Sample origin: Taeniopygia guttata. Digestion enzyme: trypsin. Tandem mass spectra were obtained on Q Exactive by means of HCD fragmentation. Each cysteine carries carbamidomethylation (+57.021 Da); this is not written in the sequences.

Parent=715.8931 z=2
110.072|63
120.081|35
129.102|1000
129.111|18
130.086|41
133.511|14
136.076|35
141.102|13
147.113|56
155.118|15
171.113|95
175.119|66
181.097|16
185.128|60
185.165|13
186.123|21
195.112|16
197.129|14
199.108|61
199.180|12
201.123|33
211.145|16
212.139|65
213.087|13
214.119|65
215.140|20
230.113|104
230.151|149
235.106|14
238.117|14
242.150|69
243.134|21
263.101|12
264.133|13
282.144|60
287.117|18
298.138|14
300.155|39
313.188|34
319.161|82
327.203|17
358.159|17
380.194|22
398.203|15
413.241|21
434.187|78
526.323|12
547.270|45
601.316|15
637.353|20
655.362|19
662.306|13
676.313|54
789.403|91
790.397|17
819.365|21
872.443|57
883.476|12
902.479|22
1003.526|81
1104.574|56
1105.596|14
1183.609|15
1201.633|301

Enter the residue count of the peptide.
It contains 13 residues.

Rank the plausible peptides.
#1 TKPTTIIELDGDK | 99%

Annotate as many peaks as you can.
y1 at 147.113, y3 at 319.161, y4 at 434.187, y5 at 547.270, y6 at 676.313, y7 at 789.403, y8 at 902.479, y9 at 1003.526, y10 at 1104.574, y11 at 1201.633, y11++ at 601.316, b2 at 230.151, b3 at 327.203, y1-H2O at 129.102, y1-NH3 at 130.086, y11-H2O at 1183.609, b2-H2O at 212.139, internal PTT-H2O at 282.144, internal PTT at 300.155, internal ELD at 358.159, internal PTTI at 413.241, internal PTTII at 526.323, internal PTTIIE at 655.362

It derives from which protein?
Fatty acid binding protein 3 (FABP3, A0A674GTS8), residues 73 to 85 (shared; other genes: 1).

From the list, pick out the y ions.
y1, y3, y4, y5, y6, y7, y8, y9, y10 and y11.

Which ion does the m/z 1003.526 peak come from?
m/z 1003.526, ion y9, the last 9 residues (TIIELDGDK), charge 1+.

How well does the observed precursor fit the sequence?
The computed m/z is 715.8905; the error is therefore +3.6 ppm.